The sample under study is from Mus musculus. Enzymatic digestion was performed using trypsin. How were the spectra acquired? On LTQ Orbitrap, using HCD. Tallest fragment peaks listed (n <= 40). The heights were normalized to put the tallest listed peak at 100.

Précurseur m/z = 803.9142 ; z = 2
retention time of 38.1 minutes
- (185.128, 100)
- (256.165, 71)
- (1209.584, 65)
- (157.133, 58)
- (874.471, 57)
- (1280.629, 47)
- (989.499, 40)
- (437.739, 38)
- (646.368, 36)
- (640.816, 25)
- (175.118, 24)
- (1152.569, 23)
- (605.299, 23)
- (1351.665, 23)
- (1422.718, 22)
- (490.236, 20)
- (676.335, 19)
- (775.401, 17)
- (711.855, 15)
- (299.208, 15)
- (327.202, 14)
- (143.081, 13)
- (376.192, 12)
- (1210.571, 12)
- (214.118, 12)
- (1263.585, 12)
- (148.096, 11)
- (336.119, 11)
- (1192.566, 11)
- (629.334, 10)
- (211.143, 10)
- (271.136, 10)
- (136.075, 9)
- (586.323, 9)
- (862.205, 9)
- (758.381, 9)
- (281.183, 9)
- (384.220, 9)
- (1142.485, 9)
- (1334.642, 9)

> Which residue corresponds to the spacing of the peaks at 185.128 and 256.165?
The step is 71.037; alanine (A) has residue mass 71.037 and matches it.

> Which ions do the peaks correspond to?
y1 175.118, y3 376.192, y4 490.236, y5 646.368, y6 775.401, y7 874.471, y7²⁺ 437.739, y8 989.499, y9 1152.569, y10 1209.584, y10²⁺ 605.299, y11 1280.629, y11²⁺ 640.816, y12 1351.665, y12²⁺ 676.335, y13 1422.718, y13²⁺ 711.855, b2 185.128, b3 256.165, b4 327.202, y5-NH3 629.334, y6-NH3 758.381, y10-NH3 1192.566, y11-NH3 1263.585, y12-NH3 1334.642, a2 157.133, a4 299.208, AA internal 143.081, AAA internal 214.118, GYD internal 336.119, imm Y 136.075

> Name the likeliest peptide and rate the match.
#1 ALAAAGYDVEK[Dimethyl]NNSR [90%]

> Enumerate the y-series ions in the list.
y1, y3, y4, y5, y6, y7, y8, y9, y10, y11, y12 and y13.

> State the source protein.
Histone H1.2 (H1-2, P15864), residues 65 to 79 (shared; other genes: 4).

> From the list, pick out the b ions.
b2, b3 and b4.

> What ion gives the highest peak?
Peak m/z 185.128 -> b2: the first 2 residues (AL), charge 1+.